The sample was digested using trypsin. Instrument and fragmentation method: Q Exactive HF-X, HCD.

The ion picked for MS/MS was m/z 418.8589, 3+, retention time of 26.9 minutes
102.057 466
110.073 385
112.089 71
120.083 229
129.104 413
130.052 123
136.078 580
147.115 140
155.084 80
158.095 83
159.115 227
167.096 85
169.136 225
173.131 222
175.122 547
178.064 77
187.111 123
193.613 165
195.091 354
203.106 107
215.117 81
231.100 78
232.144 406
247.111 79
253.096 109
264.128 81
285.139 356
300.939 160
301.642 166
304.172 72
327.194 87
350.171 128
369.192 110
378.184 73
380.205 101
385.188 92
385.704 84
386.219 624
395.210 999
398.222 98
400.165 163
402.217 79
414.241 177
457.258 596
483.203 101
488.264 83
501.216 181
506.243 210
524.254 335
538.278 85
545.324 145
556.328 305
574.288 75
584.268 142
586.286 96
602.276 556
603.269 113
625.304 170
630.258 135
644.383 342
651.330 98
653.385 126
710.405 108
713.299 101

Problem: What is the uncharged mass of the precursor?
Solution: Applying (m/z − 1.00728) × 3 yields 1253.555 Da.

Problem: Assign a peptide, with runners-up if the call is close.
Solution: FHDTETEYGR [near certain]

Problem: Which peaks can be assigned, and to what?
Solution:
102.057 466 imm. E
110.073 385 imm. H
112.089 71 imm. R-NH3
120.083 229 imm. F
129.104 413 unassigned
130.052 123 unassigned
136.078 580 imm. Y
147.115 140 unassigned
155.084 80 unassigned
158.095 83 y1-NH3
159.115 227 unassigned
167.096 85 unassigned
169.136 225 unassigned
173.131 222 unassigned
175.122 547 y1
178.064 77 unassigned
187.111 123 unassigned
193.613 165 unassigned
195.091 354 unassigned
203.106 107 unassigned
215.117 81 y2-NH3
231.100 78 unassigned
232.144 406 y2
247.111 79 unassigned
253.096 109 unassigned
264.128 81 unassigned
285.139 356 b2
300.939 160 unassigned
301.642 166 unassigned
304.172 72 unassigned
327.194 87 unassigned
350.171 128 unassigned
369.192 110 unassigned
378.184 73 y3-NH3
380.205 101 unassigned
385.188 92 unassigned
385.704 84 unassigned
386.219 624 unassigned
395.210 999 y3
398.222 98 unassigned
400.165 163 b3
402.217 79 unassigned
414.241 177 unassigned
457.258 596 unassigned
483.203 101 b4-H2O
488.264 83 unassigned
501.216 181 b4
506.243 210 y4-H2O
524.254 335 y4
538.278 85 unassigned
545.324 145 unassigned
556.328 305 unassigned
574.288 75 unassigned
584.268 142 unassigned
586.286 96 unassigned
602.276 556 unassigned
603.269 113 unassigned
625.304 170 y5
630.258 135 b5
644.383 342 unassigned
651.330 98 unassigned
653.385 126 unassigned
710.405 108 unassigned
713.299 101 b6-H2O

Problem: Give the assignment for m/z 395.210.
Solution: m/z 395.210: y3, the last 3 residues (YGR), charge 1+.

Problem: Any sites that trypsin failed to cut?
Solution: Missed cleavages: none.

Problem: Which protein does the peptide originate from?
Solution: Ornithine carbamoyltransferase (argF, A0AAW9K323, Carnobacterium maltaromaticum), residues 277 to 286.

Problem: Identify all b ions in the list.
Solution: b2, b3, b4 and b5.